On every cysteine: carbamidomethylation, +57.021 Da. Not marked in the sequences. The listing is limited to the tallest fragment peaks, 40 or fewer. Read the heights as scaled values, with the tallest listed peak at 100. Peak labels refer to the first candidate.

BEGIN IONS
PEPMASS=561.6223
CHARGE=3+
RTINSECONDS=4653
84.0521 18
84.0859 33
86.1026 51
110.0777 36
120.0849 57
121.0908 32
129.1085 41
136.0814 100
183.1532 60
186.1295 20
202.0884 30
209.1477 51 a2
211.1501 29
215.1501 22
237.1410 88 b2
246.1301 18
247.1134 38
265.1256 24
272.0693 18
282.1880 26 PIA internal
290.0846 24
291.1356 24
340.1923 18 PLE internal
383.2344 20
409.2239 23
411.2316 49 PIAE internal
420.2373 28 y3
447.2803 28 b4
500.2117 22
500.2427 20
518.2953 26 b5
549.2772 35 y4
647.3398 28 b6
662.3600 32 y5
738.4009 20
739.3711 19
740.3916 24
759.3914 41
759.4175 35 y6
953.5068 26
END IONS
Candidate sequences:
#1 HVPIAEYNPLECIK (prob. 99%)
Mods: only the fixed ones | Elemental formula: C76H119N19O22S | Calculated monoisotopic mass: 1681.8498 Da | Precursor mass error: -2.8 ppm | Intensity explained: 33% | Backbone bonds with an ion: 8 of 13 | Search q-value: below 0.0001 | Source protein: UDP-N-acetylglucosamine 4,6-dehydratase (inverting) (pseB, O25511) | Protein positions: 92-105

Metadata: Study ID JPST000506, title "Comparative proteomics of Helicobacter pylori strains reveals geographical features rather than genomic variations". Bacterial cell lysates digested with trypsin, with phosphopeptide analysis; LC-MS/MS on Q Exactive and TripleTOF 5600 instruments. Sample details: organism: Helicobacter pylori. Peptides were generated by digestion with trypsin.